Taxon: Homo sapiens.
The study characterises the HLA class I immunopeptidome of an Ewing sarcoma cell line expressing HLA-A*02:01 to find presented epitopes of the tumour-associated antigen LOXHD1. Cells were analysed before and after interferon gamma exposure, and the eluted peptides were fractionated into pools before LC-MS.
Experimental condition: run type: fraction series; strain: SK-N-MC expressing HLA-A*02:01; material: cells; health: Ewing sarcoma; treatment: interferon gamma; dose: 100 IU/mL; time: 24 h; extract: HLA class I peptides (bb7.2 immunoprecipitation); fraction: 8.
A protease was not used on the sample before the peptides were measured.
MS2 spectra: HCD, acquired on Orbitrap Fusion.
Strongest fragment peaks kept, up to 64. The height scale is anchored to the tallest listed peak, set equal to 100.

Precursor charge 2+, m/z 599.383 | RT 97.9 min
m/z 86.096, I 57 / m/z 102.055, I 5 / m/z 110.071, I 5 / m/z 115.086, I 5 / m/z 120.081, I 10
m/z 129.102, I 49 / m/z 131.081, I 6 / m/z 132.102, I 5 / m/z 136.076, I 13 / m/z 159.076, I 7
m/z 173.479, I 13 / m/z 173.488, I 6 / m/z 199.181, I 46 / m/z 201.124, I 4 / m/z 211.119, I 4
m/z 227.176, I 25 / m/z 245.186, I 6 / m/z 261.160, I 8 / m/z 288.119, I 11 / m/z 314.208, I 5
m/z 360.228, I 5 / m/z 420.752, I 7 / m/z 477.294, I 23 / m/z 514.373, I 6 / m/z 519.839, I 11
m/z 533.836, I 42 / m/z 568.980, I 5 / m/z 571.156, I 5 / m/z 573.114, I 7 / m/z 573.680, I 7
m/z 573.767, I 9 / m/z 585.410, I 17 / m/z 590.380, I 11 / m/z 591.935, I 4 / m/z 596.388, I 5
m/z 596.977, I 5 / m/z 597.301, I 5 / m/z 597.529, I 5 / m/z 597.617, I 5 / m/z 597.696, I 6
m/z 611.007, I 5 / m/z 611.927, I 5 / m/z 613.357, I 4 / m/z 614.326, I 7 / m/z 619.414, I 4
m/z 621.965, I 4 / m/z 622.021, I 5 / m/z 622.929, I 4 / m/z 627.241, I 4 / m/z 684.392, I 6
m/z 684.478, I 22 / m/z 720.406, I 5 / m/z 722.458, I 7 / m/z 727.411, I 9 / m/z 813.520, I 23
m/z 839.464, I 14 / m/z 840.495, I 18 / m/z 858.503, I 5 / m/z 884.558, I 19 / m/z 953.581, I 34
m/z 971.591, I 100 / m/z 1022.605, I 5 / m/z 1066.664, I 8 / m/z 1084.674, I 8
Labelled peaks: 971.591 [y9] | 86.096 [imm L/I] | 199.181 [a2] | 533.836 [b10 2+] | 953.581 [b9] | 227.176 [b2] | 477.294 [b9 2+] | 813.520 [y7] | 684.478 [y6] | 884.558 [y8] | 840.495 [b8] | 585.410 [y5] | 288.119 [int(SAE)] | 590.380 [prec-H2O 2+] | 1066.664 [b10] | 1084.674 [y10] | 159.076 [int(SA)] | 420.752 [b8 2+] | 514.373 [y4] | 245.186 [y2] | 131.081 [int(SA-CO)] | 684.392 [b7] | 102.055 [imm E] | 132.102 [y1] | 314.208 [b3] | 613.357 [b6] | 201.124 [int(LS)]
Proposed peptide: LLSAEVARLLL (prob. 99%)
Modifications: none | Calculated mass: 1196.7493 Da | Share of listed intensity explained: 65% | Bonds covered: 10 of 10 | Protein match: Plectin (PLEC, Q15149) | Location: 3851-3861 | Species: Homo sapiens | Neutral mass: 1196.751 Da | Order taken from the database: none